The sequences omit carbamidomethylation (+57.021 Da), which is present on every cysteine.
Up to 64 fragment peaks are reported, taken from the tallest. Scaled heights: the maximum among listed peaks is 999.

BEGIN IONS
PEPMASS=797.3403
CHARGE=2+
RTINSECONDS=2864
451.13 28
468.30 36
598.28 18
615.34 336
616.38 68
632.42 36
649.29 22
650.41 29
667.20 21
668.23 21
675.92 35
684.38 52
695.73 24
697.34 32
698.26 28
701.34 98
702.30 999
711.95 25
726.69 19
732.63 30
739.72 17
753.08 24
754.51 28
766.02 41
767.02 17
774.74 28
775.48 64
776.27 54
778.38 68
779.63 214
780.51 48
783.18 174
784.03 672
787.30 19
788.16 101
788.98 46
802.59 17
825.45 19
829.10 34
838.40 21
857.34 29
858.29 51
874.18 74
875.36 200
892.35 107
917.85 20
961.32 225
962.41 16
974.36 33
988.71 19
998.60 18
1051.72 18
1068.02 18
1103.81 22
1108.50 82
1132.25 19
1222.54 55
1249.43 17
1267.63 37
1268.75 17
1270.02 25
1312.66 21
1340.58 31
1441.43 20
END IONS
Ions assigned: 702.30 = y5, 961.32 = y7 +CV, 1108.50 = y8 +F, 1222.54 = y9 +N, 675.92 = y10++ +Q, 892.35 = b7, 1441.43 = b11, 684.38 = y5-H2O, 468.30 = b4-H2O, 615.34 = b5-H2O, 875.36 = b7-NH3, 788.16 = prec-H2O++, 962.41 = y7 isotope
Proposed sequence: ENQNFCVPCYEK(+6.02)
Estimated probability: 99%
Modified residues: a heavy SILAC label on K12
Error: -2.2 ppm
Bond coverage: 6 of 11
Protein match: Four and a half LIM domains protein 2 (Fhl2, O70433)
Species: Mus musculus
Precursor neutral mass: 1592.666 Da
Order taken from the database: E1-N2, C6-V7, P8-E11

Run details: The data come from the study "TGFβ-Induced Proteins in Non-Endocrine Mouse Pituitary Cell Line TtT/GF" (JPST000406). Sample organism: Mus musculus. Conditions of this sample: strain: TtT/GF; material: cultured cells; silac mix: vehicle (light) and TGFβ (heavy); fraction: fraction 4. Peptides were generated by digestion with trypsin. Spectra from LTQ Orbitrap. The fragment scans are low resolution (about ±0.5 m/z).